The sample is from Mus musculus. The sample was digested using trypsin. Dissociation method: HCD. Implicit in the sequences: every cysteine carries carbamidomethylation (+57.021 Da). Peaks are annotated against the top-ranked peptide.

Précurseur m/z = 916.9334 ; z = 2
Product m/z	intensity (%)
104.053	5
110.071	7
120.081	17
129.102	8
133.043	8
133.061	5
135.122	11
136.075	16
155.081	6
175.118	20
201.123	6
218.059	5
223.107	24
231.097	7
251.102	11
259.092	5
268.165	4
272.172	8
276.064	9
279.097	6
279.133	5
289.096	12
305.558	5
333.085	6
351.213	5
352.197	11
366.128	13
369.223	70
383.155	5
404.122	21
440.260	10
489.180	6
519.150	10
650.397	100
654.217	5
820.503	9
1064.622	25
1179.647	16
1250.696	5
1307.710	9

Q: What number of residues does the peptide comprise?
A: A total of 17 residues.

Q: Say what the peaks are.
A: y6 650.40; y3 369.22; y10 1064.62; a2 223.11; int. DCGA 404.12; y1 175.12; imm. F 120.08; imm. Y 136.08; y11 1179.65; b3 366.13; int. CGA 289.10; b2 251.10; y3-NH3 352.20; y4 440.26; y13 1307.71; y8 820.50; int. DC 276.06; imm. C(cam) 133.04; y2 272.17; int. PG 155.08; int. DCG 333.09; int. YD 279.10; int. CG 218.06; y3-H2O 351.21; y12 1250.70; b6 654.22; int. PGI 268.17

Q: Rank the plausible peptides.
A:
#1 SYDCGADFPGIPLAPPR 99%

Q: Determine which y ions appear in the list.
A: y1, y2, y3, y4, y6, y8, y10, y11, y12 and y13.